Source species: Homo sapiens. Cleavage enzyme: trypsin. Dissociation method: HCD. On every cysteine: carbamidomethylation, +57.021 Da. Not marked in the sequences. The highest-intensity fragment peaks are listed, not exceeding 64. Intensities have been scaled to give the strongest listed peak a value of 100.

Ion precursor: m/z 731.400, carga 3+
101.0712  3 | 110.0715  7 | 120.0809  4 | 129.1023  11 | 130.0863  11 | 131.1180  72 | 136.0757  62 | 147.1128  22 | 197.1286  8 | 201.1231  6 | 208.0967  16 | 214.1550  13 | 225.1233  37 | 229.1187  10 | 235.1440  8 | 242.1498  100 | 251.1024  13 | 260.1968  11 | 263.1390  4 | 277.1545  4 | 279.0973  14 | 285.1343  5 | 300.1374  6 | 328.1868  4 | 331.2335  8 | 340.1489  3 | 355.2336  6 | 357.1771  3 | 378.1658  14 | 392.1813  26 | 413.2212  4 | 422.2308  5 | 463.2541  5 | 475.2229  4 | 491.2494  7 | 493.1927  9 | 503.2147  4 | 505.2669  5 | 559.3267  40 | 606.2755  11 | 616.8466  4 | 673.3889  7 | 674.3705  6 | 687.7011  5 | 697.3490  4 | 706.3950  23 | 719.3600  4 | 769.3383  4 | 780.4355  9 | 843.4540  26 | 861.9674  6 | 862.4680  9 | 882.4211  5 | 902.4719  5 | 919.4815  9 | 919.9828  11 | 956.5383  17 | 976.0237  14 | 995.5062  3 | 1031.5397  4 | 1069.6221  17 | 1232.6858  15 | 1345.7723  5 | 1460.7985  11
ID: LQLDYVDLYLLHFPMALK - 99%
PTMs: none
Chemical formula: C106H162N22O26S
Matched intensity: 81%
Protein: Aldo-keto reductase family 1 member C4 (AKR1C4, P17516)
Precursor neutral mass: 2191.178 Da
Order taken from the database: L1-Q2, P14-M15
Fragment annotation:
147.1128,y1
260.1968,y2
331.2335,y3
559.3267,y5
706.3950,y6
843.4540,y7
422.2308,y7++
956.5383,y8
1069.6221,y9
1232.6858,y10
616.8466,y10++
1345.7723,y11
673.3889,y11++
1460.7985,y12
780.4355,y13++
861.9674,y14++
919.4815,y15++
976.0237,y16++
242.1498,b2
355.2336,b3
129.1023,y1-H2O
130.0863,y1-NH3
1031.5397,y17-NH3++
225.1233,b2-NH3
214.1550,a2
201.1231,LD-CO internal
229.1187,LD internal
235.1440,YV-CO internal
251.1024,DY-CO internal
263.1390,YV internal
277.1545,LY internal
279.0973,DY internal
285.1343,HF internal
300.1374,PMA internal
328.1868,VDL internal
357.1771,QLD internal
378.1658,DYV internal
392.1813,LDY internal
413.2212,PMAL internal
491.2494,LDYV internal
493.1927,DYVD internal
505.2669,DLYL internal
101.0712,immonium Q
110.0715,immonium H
120.0809,immonium F
136.0757,immonium Y
862.4680,y14++ 13C
919.9828,y15++ 13C